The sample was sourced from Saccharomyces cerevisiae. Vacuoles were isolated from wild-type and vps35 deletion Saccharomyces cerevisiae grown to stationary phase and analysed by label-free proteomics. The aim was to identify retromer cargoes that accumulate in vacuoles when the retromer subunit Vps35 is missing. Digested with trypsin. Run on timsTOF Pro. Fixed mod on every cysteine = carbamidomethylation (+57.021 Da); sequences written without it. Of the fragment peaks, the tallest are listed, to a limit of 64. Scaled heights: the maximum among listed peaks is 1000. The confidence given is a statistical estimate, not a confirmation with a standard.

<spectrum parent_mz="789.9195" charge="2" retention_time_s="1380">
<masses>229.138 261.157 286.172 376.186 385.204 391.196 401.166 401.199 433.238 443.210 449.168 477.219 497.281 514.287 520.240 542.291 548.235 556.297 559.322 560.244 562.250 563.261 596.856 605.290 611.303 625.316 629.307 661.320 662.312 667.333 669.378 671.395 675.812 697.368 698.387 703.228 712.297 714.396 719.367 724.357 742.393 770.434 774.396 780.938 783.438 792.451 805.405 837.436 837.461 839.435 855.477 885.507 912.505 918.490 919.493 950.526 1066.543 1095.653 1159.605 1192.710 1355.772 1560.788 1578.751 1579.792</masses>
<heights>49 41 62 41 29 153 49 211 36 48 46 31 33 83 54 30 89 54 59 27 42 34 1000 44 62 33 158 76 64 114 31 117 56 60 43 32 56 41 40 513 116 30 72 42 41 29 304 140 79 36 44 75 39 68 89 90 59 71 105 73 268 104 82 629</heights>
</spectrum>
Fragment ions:
433.238	y4
667.333	y6 +SF
724.357	y7 +G
837.436	y8 +L
950.526	y9 +L
286.172	b3 +SVV
401.199	b4 +D
514.287	b5 +I
629.307	b6 +D
742.393	b7 +L
855.477	b8 +L
912.505	b9 +G
611.303	b6-H2O
837.461	b8-H2O
714.396	a7
443.210	internal-VDID
ID: SVVDIDLLGSFNTAK
Chance of being right: 99%
Other possibilities: n/a
PTMs: none | Elemental formula: C70H115N17O24 | Backbone bonds with an ion: 8 of 14 | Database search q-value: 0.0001 | Taxon: Saccharomyces cerevisiae | Measured neutral mass: 1577.824 Da | Stretches of unproven order: S1-V3, S10-F11, N12-K15